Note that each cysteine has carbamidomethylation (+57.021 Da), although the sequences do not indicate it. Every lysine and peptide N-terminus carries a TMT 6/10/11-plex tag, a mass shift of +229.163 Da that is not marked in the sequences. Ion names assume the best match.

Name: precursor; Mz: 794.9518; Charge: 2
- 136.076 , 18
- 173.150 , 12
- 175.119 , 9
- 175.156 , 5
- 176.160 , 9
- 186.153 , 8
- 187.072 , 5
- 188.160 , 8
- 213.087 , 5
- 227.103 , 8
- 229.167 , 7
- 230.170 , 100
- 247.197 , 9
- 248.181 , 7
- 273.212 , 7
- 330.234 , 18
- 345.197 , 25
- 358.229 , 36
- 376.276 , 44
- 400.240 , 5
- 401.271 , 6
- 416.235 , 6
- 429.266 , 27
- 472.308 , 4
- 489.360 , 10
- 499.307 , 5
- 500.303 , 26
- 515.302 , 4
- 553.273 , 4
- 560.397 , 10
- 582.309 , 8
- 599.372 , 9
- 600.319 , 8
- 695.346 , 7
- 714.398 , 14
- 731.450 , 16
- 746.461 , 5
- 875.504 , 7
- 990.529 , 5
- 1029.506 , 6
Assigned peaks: 230.17 -> intact tag; 376.28 -> y1; 358.23 -> b1; 429.27 -> b2; 500.30 -> b3; 330.23 -> a1; 714.40 -> b5; 560.40 -> y3; 489.36 -> y2; 599.37 -> b4; 875.50 -> y6; 1029.51 -> b8; 401.27 -> a2; 990.53 -> y7; 187.07 -> internal-EG; 746.46 -> y5; 472.31 -> a3
Candidate: QAAVDEGEAIK
ID confidence: near certain, 99%
Modified residues: only the fixed ones
Elemental formula: C63[13C]8H119N15[15N]2O23
Share of listed intensity explained: 63%
Neutral mass: 1587.889 Da

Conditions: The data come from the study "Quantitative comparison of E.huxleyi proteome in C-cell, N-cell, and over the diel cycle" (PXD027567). The sample was obtained from Emiliania huxleyi. The digest was prepared with trypsin. These are HCD spectra acquired on Q Exactive HF.